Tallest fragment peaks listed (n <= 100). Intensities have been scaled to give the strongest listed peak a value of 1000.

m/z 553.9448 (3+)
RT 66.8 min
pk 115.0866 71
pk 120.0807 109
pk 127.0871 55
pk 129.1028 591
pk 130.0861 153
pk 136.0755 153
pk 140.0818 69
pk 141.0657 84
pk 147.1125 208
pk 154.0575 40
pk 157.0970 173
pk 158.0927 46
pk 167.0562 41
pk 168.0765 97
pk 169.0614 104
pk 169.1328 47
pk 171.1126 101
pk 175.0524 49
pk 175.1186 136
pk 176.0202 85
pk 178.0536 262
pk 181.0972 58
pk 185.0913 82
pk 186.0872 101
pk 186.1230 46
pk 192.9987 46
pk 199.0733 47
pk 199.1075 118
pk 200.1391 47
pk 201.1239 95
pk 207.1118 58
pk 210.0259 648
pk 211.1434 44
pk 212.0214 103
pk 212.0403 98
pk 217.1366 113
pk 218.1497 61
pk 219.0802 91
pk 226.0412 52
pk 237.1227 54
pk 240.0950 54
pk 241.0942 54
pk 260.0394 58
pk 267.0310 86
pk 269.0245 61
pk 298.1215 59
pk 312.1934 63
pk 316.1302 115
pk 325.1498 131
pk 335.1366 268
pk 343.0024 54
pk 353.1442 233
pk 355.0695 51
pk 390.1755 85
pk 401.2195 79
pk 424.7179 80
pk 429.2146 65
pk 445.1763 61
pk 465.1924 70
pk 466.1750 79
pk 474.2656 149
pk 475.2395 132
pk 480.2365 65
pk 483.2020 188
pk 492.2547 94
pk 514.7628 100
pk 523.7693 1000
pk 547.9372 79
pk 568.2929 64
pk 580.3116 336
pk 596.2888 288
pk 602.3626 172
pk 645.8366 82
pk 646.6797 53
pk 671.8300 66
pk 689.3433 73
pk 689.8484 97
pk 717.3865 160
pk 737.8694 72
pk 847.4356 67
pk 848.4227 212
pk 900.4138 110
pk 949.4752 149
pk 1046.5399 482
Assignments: 147.11 y1; 218.15 y2; 474.27 y5; 602.36 y6; 717.39 y7; 848.42 y8; 424.72 y8^2; 949.48 y9; 475.24 y9^2; 1046.54 y10; 523.77 y10^2; 580.31 y11^2; 645.84 y12^2; 689.34 y13^2; 737.87 y14^2; 186.09 b2; 129.10 y1-H2O; 130.09 y1-NH3; 200.14 y2-H2O; 201.12 y2-NH3; 514.76 y10-H2O^2; 168.08 b2-H2O; 169.06 b2-NH3; 353.14 b4-NH3; 483.20 b5-H2O; 596.29 b6-H2O; 158.09 a2; 547.94 precursor-H2O^3; 157.10 PS-CO internal; 171.11 PT-CO internal; 181.10 PT-H2O internal; 185.09 PS internal; 186.12 KG internal; 199.11 PT internal; 211.14 LP internal; 219.08 SM internal; 298.12 PSM-H2O internal; 312.19 LPT internal; 316.13 PSM internal; 429.21 PSML internal; 445.18 PTMD internal; 689.85 y13^2 M+1
Top hit: QGPSMLPTMDKGQAAK (confidence 0.99)
Modifications: none | Calculated mass: 1658.8120 Da | Precursor mass error: +0.3 ppm | Share of listed intensity explained: 62% | Backbone bonds with an ion: 12 of 15 | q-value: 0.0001 | Measured neutral mass: 1658.813 Da | Residues whose order the peaks leave open: Q1-G2, G12-A14

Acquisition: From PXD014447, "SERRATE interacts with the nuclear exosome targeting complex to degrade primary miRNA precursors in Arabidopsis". The sample was prepared from Arabidopsis thaliana. Proteolysis was carried out with trypsin. The instrument in this experiment was Q Exactive.